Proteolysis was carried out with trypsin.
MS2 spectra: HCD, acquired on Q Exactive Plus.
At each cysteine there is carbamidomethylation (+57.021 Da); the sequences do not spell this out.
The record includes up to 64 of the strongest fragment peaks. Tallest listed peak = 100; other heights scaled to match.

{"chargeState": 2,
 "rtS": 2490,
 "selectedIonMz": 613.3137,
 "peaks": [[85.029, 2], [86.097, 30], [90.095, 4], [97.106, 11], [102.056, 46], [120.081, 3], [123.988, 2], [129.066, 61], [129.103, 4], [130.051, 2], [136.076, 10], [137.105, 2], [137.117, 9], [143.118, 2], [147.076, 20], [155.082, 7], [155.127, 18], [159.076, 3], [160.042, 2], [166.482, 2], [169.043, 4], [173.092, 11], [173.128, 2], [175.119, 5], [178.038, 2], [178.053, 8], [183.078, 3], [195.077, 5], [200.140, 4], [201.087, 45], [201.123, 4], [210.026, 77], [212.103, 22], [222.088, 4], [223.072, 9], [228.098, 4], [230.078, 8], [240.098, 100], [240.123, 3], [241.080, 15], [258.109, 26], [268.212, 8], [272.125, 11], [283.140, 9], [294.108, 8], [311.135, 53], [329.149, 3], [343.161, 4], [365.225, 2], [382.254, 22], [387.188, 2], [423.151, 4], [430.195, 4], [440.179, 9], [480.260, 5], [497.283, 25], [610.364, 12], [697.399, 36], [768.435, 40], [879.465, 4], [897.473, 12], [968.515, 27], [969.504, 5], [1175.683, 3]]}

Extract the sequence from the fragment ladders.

The precursor m/z of 613.3137 at charge 2+ translates to a neutral mass of 1224.613 Da.

The y ions, taken from the C-terminus, build up from water plus a proton (19.018):
y1 155.127: +136.109 = K(+8.01)
y2 268.212: +113.085 = L/I
y3 382.254: +114.042 = N
y4 497.283: +115.029 = D
y5 610.364: +113.081 = L/I
y6 697.399: +87.035 = S
y7 768.435: +71.036 = A
y8 897.473: +129.038 = E
y9 968.515: +71.042 = A
MH+ exceeds the last y ion by 257.11, corresponding to a mass that would fit A + W, or E + Q

b ladder, starting at 1.007 for a proton, read from the N-terminus:
b2 258.109: +257.102 = a mass that would fit A + W, or C(+57.02) + P, or E + Q
b3 329.149: +71.040 = A

That gives [gap 257.102]AEASLDNLK[+8.0142]; these steps do not settle the rest. L stands for leucine or isoleucine, which have the same mass.

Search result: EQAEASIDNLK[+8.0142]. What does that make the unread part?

- EQ: calculated 257.101, observed 257.102
Calculated mass 1224.608 Da; observed 1224.613 Da.

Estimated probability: 0.99
Identified fragments:
b2-H2O	240.098
b3-H2O	311.135
a1	102.056
int AE	201.087
y7	768.435
y6	697.399
L/I immonium	86.097
y9	968.515
b2	258.109
y4	497.283
y3	382.254
y1	155.127
b2-NH3	241.080
y5	610.364
y8	897.473
int AEA	272.125
int AE-CO	173.092
b4-H2O	440.179
y1-H2O	137.117
y2	268.212
int DN	230.078
y4-NH3	480.260
int IDN	343.161
y8-H2O	879.465
int SIDN	430.195
int SI	201.123
int AS	159.076
b3	329.149
int AE-H2O	183.078
int ASID	387.188
y3-NH3	365.225
int SI-CO	173.128